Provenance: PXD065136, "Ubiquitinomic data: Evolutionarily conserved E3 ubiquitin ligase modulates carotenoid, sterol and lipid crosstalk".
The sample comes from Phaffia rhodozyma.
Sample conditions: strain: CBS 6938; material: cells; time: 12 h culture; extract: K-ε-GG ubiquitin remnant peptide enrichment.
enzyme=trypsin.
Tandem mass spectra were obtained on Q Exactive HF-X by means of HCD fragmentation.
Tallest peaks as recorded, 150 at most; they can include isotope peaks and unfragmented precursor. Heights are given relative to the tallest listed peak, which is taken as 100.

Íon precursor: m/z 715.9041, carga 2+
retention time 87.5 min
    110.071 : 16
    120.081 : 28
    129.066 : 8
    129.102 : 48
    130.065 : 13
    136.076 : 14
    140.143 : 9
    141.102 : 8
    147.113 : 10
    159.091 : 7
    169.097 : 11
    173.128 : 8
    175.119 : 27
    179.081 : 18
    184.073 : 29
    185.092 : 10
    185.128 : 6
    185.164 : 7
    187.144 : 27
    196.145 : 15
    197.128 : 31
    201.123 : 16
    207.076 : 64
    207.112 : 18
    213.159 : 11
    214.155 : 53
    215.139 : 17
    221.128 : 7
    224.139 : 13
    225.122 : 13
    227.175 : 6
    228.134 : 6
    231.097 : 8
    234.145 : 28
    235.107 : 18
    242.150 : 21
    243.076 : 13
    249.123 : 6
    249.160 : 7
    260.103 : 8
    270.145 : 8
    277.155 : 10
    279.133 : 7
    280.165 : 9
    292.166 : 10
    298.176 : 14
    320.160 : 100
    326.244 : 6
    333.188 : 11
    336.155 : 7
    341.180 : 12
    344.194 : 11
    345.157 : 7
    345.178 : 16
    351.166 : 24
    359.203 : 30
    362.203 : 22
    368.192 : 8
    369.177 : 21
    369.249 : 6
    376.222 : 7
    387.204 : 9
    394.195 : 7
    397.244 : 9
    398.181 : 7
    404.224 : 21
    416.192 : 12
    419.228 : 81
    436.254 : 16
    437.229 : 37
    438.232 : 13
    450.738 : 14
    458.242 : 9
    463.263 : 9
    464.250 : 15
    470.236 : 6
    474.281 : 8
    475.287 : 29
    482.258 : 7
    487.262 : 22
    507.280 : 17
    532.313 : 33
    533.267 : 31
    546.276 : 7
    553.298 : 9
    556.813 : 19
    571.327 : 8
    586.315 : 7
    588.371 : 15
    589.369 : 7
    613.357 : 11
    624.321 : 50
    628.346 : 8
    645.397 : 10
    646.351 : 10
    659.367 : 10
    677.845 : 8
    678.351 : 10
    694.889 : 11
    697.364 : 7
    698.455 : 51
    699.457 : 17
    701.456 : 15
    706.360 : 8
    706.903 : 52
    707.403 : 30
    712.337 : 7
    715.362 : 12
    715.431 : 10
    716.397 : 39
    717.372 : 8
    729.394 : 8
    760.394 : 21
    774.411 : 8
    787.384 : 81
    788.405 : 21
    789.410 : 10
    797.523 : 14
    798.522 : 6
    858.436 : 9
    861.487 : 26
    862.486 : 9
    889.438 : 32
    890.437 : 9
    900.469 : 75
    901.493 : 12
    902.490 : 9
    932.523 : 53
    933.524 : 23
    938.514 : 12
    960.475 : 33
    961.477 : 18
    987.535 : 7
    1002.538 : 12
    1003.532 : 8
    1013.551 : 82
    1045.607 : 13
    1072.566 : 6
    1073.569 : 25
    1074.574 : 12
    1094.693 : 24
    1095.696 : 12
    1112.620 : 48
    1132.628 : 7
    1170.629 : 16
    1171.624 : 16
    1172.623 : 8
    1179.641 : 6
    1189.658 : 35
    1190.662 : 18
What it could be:
#1 QLGSIAC(+57.02)LLLQSK 99%
Modified residues: carbamidomethylation on C7; Chemical formula: C62H111N17O19S; Explained intensity: 23%; Bonds covered: 10 of 12; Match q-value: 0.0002; Source protein: F1-ATP synthase assembly protein (A0A0F7SQV3); Position in protein: 324-336; Taxon: Phaffia rhodozyma; Neutral mass: 1429.794 Da; Residues the ladder does not order: Q1-L2, G3-S4
Peaks accounted for: y(1)-H2O = 129.102, y(1) = 147.113, a(2) = 214.155, b(2)-H2O = 224.139, b(2)-NH3 = 225.122, y(2) = 234.145, b(2) = 242.150, y(3)-H2O = 344.194, internal IAC(+57.02) = 345.157, y(3)-NH3 = 345.178, y(3) = 362.203, b(4)-H2O = 368.192, b(4)-NH3 = 369.177, internal C(+57.02)LL = 387.204, internal IAC(+57.02)L = 458.242, y(4) = 475.287, b(5)-NH3 = 482.258, b(6)-NH3 = 553.298, y(5) = 588.371, y(6) = 701.456, p-H2O^2+ = 706.903, p-H2O^2+ isotope = 707.403, b(7)-H2O = 712.337, y(7) = 861.487, y(7) isotope = 862.486, y(8) = 932.523, y(8) isotope = 933.524, b(9)-H2O = 938.514, y(9) = 1045.607, y(11) = 1189.658, y(11) isotope = 1190.662
Apparently also in the isolation window: TIKPGMTLTEIAENIEAGTR, 3+, precursor 715.71. Ions: y(1) = 175.119, b(2) = 215.139, y(3) = 333.188, y(4) = 404.224, y(5) = 533.267, b(6) = 628.346, y(6) = 646.351, b(7) = 729.394, y(7) = 760.394, y(8) = 889.438, y(9) = 960.475, b(10) = 1072.566